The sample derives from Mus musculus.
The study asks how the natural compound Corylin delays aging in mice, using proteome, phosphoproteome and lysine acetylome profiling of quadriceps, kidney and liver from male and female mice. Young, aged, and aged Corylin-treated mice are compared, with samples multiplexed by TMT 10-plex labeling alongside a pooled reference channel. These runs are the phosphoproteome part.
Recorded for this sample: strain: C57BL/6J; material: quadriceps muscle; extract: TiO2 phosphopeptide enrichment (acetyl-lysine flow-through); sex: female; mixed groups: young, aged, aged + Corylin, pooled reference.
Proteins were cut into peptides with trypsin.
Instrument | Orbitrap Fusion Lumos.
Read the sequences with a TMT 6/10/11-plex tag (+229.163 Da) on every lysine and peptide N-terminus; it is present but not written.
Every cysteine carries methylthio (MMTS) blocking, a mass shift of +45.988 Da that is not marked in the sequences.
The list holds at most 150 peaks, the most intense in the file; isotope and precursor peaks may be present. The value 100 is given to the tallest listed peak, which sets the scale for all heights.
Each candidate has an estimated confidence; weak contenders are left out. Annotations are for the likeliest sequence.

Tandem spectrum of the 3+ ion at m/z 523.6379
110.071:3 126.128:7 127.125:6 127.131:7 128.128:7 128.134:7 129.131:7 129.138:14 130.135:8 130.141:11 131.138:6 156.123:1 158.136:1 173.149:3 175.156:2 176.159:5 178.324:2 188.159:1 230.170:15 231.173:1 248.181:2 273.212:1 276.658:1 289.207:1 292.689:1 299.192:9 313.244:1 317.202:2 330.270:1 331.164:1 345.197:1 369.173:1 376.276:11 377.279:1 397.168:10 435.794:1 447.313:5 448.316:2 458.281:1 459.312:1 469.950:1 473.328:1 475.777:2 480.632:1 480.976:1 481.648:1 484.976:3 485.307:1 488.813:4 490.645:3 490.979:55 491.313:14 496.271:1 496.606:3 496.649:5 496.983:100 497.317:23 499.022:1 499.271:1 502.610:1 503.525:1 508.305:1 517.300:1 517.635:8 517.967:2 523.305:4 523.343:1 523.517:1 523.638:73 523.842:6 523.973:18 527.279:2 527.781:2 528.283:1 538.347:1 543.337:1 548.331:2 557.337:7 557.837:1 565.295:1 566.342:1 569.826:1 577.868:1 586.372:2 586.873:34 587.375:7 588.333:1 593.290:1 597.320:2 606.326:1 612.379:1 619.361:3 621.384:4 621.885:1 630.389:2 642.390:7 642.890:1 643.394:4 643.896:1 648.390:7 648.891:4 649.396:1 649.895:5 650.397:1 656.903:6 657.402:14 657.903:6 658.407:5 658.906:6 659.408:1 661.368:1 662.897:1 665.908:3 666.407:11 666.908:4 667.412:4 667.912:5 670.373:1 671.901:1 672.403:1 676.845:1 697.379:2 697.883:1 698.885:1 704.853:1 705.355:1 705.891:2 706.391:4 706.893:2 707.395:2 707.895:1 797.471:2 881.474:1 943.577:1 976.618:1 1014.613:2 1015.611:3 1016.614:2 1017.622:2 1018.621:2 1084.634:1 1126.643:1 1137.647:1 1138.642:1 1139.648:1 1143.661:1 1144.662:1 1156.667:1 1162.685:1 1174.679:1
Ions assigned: 376.276 y1, 619.361 y3, 976.618 y4, 488.813 y4 2+, 538.347 y5 2+, 586.873 y6 2+, 397.168 b1, 593.290 b3, 475.777 b4 2+, 597.320 b6 2+, 577.868 y6-H2O 2+, 548.331 b6-H3PO4 2+, 369.173 a1, 565.295 a3, 490.979 precursor-H3PO4 3+, 517.635 precursor-H2O 3+, 523.638 precursor 3+, 797.471 int(PVKQD), 230.170 intact tag, 126.128 tag reporter, 127.125 tag reporter, 127.131 tag reporter, 128.128 tag reporter, 128.134 tag reporter, 129.131 tag reporter, 129.138 tag reporter, 130.135 tag reporter, 130.141 tag reporter, 131.138 tag reporter, 231.173 intact tag isotope, 377.279 y1 isotope, 491.313 precursor-H3PO4 3+ isotope, 517.967 precursor-H2O 3+ isotope, 523.973 precursor 3+ isotope, 587.375 y6 2+ isotope
Ranking: {"S(ph)PVKQDK": "near certain, 99%"}
PTMs: phosphorylation on S1 | Bond coverage: 5 of 6 | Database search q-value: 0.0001 | Species: Mus musculus | Order not fixed by the main ion series: Q5-D6